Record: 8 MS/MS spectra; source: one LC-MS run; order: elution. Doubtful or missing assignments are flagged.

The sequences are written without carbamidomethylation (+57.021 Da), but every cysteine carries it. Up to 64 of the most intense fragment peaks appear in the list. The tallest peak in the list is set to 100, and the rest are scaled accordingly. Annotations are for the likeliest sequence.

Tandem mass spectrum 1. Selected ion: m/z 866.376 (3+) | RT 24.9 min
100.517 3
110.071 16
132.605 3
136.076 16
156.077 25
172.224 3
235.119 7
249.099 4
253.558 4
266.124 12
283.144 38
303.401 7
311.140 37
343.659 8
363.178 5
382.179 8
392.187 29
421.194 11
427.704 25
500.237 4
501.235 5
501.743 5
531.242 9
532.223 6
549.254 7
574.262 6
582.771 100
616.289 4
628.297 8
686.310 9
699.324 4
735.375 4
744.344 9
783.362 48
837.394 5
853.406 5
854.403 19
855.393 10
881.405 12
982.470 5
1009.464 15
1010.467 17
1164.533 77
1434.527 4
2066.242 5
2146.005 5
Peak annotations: no assignments
Peptide call: unknown

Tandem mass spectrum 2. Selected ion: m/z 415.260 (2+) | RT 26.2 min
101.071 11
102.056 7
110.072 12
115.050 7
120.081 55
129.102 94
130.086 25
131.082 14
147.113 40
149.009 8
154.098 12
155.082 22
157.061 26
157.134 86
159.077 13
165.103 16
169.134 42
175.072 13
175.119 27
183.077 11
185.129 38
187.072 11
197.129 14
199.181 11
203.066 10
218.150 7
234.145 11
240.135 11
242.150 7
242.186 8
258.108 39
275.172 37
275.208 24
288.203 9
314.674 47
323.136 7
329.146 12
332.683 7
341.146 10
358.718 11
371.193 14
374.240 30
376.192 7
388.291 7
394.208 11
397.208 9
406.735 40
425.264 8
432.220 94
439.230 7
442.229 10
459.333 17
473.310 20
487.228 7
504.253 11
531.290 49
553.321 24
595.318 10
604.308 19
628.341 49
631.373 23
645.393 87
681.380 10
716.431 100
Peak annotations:
mz,ion
147.113,y1+ +K
275.208,y2+ +K
388.291,y3+ +L
459.333,y4+ +A
645.393,y6+ +GE
716.431,y7+ +A
358.718,y7++
185.129,b2+ +LA
242.150,b3+ +G
371.193,b4+ +E
442.229,b5+ +A
129.102,y1-H2O+
130.086,y1-NH3+
157.134,a2+
258.108,int AGE
329.146,int AGEA
102.056,imm(E)
Peptide call: LAGEALKK
Match probability: 0.98
Calculated mass: 828.5069 Da
Probably mixed in: QAGTVVGAK, 2+, precursor 415.74. Ions: y2+ 218.150, y3+ 275.172, y4+ 374.240, y5+ 473.310, y7+ 631.373

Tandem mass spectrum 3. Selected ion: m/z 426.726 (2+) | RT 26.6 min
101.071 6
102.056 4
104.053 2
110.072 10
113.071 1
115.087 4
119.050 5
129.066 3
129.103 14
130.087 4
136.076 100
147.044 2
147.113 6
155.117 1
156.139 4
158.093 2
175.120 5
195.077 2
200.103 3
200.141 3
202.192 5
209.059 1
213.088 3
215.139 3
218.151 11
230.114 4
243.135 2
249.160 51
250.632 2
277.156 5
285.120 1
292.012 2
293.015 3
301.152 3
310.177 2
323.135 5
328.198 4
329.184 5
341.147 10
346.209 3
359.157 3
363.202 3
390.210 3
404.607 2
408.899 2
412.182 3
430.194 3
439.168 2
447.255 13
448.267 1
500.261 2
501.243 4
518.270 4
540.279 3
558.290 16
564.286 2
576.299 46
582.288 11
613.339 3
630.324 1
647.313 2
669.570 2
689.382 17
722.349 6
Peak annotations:
mz,ion
147.113,y1+ +K
218.151,y2+ +A
346.209,y3+ +Q
447.255,y4+ +T
576.299,y5+ +E
689.382,y6+ +I
277.156,b2+ +YI
129.103,y1-H2O+
130.087,y1-NH3+
200.141,y2-H2O+
328.198,y3-H2O+
329.184,y3-NH3+
558.290,y5-H2O+
249.160,a2+
200.103,int QA
215.139,int IE-CO
230.114,int TQ
243.135,int IE
301.152,int TQA
341.147,int ETQ-H2O
359.157,int ETQ
430.194,int ETQA
101.071,imm(Q)
102.056,imm(E)
136.076,imm(Y)
Peptide call: YIETQAK
Match probability: 0.98
Calculated mass: 851.4389 Da
Probably mixed in: MKVEAAEQNTR, 3+, precursor 426.21. Ions: y1+ 175.120, y3+ 390.210, y4+ 518.270, b6+ 630.324, y5+ 647.313

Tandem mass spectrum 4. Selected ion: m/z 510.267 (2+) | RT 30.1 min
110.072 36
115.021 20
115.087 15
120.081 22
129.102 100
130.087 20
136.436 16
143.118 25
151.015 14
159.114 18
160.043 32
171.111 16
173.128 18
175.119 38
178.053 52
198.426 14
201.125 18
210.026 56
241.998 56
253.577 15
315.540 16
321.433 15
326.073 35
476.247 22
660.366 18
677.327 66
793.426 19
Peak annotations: no assignments
Peptide call: unknown

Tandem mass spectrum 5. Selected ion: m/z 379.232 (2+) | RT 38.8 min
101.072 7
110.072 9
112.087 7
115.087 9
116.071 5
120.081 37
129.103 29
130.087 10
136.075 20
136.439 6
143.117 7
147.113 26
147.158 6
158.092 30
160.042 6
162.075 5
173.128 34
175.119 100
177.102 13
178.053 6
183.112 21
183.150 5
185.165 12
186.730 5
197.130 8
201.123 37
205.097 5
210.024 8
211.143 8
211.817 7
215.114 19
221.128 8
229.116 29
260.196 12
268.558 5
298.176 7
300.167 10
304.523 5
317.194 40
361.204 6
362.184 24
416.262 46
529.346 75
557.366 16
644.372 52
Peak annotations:
mz,ion
175.119,y1+ +R
317.194,y3+ +AA
416.262,y4+ +V
529.346,y5+ +L
644.372,y6+ +D
229.116,b2+ +LD
158.092,y1-NH3+
300.167,y3-NH3+
201.123,a2+
112.087,imm(R-NH3)
Peptide call: LDLVAAR
Match probability: 0.90
Calculated mass: 756.4494 Da

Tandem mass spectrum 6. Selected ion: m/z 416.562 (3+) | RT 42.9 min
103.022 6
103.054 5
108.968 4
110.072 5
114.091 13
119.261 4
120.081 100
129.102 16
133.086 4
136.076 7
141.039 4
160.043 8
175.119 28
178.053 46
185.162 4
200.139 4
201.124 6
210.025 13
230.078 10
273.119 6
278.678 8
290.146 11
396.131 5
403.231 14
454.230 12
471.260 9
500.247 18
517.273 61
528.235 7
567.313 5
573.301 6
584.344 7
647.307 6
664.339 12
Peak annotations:
mz,ion
175.119,y1+ +R
290.146,y2+ +D
403.231,y3+ +L
517.273,y4+ +N
664.339,y5+ +F
471.260,b4+
584.344,b5+ +L
273.119,y2-NH3+
500.247,y4-NH3+
647.307,y5-NH3+
454.230,b4-NH3+
567.313,b5-NH3+
230.078,int DN
120.081,imm(F)
Peptide call: LKDNLFNLDR
Match probability: 0.95
Calculated mass: 1246.6670 Da

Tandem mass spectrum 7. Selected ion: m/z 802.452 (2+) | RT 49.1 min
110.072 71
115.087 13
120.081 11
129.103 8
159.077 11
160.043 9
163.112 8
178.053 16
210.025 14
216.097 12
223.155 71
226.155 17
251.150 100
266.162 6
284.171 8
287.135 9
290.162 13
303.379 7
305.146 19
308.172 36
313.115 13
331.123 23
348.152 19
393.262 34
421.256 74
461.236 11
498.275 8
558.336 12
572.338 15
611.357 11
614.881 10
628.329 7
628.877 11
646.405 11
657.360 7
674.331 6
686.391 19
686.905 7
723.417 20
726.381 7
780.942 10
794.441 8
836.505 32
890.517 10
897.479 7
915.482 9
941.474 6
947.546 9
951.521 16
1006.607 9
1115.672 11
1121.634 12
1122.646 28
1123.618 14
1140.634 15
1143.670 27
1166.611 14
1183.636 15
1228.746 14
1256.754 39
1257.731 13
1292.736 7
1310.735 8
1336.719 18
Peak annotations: no assignments
Peptide call: unidentified

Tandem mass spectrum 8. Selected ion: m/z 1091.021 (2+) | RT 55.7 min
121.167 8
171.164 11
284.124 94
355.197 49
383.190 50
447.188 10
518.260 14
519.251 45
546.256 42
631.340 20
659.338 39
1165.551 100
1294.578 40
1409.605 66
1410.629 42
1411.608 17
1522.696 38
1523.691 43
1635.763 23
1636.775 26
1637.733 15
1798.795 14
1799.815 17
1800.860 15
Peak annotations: no assignments
Peptide call: none found

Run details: Digestion enzyme: trypsin. Mass spectrometer Q Exactive, fragmentation HCD.